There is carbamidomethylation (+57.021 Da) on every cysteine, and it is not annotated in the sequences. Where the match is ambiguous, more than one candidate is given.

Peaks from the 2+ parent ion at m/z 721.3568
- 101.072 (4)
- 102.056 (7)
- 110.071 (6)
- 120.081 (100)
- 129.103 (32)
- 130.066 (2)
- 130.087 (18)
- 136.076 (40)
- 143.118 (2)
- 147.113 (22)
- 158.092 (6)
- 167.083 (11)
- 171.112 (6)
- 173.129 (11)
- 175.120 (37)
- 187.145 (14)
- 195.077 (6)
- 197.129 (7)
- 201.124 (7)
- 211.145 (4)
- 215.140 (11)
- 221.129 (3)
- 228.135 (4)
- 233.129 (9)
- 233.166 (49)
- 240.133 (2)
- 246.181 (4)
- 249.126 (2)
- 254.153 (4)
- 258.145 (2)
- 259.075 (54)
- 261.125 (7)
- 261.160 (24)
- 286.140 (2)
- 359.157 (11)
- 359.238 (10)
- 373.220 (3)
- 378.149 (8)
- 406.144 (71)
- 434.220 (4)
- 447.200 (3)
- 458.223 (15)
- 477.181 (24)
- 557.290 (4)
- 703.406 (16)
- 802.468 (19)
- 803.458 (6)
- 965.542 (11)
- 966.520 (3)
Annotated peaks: y1+ 147.11, y2+ 246.18, y6+ 703.41, y7+ 802.47, b2+ 259.08, b3+ 406.14, b4+ 477.18, y1-H2O+ 129.10, y1-NH3+ 130.09, b2-CH4SO+ 195.08, a3+ 378.15, int VT-CO 173.13, int VT 201.12, int QV 228.14, int TEQ 359.16, int VTEQ 458.22, imm(Q) 101.07, imm(E) 102.06, imm(F) 120.08, imm(Y) 136.08
Suggested sequence: [Gln->pyro-Glu]-QM[Oxidation]FAYVTEQVVK
Confidence: 99%
Modifications: cyclisation to pyroglutamate on the N-terminus and oxidation on M2 | Elemental formula: C66H100N14O20S | Error: +2.2 ppm | Intensity explained: 65% | Backbone bonds with an ion: 7 of 11 | From protein: Phosphatase 2A Regulatory Subunit A helical domain-containing protein (LMXM_18_0700, E9ARK4) | Location: 527-538 | Neutral mass: 1440.699 Da | Order not fixed by the main ion series: Q1-M2, T7-V10

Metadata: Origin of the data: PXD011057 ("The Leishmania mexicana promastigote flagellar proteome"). The sample comes from Leishmania mexicana MHOM/GT/2001/U1103. Experimental condition: run type: fraction series; time: promastigote stage; material: deflagellated cell bodies; extract: detergent-soluble (1% octylglucoside supernatant); fraction: gel slice 3. Digestion was done with trypsin. Acquisition was done on Q Exactive.